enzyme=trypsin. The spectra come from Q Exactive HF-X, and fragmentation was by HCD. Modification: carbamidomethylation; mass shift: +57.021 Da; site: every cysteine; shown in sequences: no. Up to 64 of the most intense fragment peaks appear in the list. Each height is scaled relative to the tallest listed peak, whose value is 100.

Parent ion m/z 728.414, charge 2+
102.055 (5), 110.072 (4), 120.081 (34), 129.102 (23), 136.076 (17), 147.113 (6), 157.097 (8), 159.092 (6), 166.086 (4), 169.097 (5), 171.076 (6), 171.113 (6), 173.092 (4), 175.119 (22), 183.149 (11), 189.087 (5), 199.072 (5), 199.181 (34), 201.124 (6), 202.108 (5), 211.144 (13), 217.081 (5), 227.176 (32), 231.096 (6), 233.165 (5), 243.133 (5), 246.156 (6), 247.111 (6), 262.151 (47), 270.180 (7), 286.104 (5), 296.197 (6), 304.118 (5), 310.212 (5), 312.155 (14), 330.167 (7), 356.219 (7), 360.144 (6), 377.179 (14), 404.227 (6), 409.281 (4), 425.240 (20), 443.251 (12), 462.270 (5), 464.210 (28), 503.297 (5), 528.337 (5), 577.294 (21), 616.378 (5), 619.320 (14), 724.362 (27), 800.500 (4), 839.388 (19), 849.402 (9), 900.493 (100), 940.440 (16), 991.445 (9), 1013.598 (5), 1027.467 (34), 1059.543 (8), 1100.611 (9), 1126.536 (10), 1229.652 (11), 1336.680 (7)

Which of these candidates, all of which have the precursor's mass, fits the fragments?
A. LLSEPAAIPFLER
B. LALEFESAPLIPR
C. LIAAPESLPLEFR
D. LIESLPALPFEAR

LIESLPALPFEAR, choice D.

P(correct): 0.99
Explained peaks: y1 at 175.119 | y2 at 246.156 | y5 at 619.320 | y8 at 900.493 | y10 at 1100.611 | y11 at 1229.652 | b2 at 227.176 | b3 at 356.219 | b4 at 443.251 | b4-18 at 425.240 | a2 at 199.181 | internal IES-18 at 312.155 | internal IES at 330.167 | imm(E) at 102.055 | imm(F) at 120.081
Probably mixed in: GVIGYTEEPLVSTDFISDSR, 3+, precursor 729.03. Ions: b2 at 157.097 | y2 at 262.151 | b3 at 270.180 | y3 at 377.179 | y4 at 464.210 | y5 at 577.294 | y6 at 724.362 | y7 at 839.388 | b8 at 849.402 | y8 at 940.440 | y9 at 1027.467 | b10 at 1059.543 | y10 at 1126.536 | y12 at 1336.680